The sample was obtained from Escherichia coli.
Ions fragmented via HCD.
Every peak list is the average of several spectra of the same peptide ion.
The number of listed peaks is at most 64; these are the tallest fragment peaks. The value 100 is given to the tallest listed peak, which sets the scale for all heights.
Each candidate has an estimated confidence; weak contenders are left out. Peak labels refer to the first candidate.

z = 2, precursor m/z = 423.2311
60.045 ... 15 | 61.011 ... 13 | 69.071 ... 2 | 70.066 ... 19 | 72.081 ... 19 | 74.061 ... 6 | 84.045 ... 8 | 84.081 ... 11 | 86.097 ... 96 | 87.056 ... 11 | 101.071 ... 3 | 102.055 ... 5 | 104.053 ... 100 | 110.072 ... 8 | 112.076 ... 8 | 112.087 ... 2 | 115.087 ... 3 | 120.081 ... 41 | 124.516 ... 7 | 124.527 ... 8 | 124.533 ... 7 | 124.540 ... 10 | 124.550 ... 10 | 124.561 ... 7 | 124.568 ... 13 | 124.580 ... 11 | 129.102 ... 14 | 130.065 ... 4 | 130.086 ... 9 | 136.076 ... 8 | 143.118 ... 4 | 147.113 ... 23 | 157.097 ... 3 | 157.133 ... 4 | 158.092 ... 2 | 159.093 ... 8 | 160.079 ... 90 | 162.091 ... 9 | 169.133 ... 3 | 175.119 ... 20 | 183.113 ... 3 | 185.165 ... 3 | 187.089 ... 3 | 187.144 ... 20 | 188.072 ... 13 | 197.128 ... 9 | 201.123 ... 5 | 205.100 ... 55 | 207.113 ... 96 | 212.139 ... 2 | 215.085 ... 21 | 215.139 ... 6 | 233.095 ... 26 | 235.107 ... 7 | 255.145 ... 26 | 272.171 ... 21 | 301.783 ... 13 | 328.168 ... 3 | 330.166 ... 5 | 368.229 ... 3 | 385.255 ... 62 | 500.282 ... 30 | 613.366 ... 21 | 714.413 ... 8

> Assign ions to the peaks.
y1+: 175.119
y2+: 272.171
y3+: 385.255
y4+: 500.282
y5+: 613.366
y6+: 714.413
b2+: 233.095
y1-NH3+: 158.092
y2-NH3+: 255.145
y3-NH3+: 368.229
b2-H2O+: 215.085
b3-H2O+: 328.168
a2+: 205.100
internal TL-CO: 187.144
internal TL-H2O: 197.128
internal TL: 215.139
internal TLD: 330.166
immonium P: 70.066
immonium T: 74.061
immonium L/I: 86.097
immonium M: 104.053
immonium R-NH3: 112.087

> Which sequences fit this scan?
  MTLDLPR: 0.99

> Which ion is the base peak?
The signal at m/z 104.053 corresponds to immonium M, namely the immonium ion of methionine.

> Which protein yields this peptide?
Protein TonB (tonB, P02929), residues 1 to 7.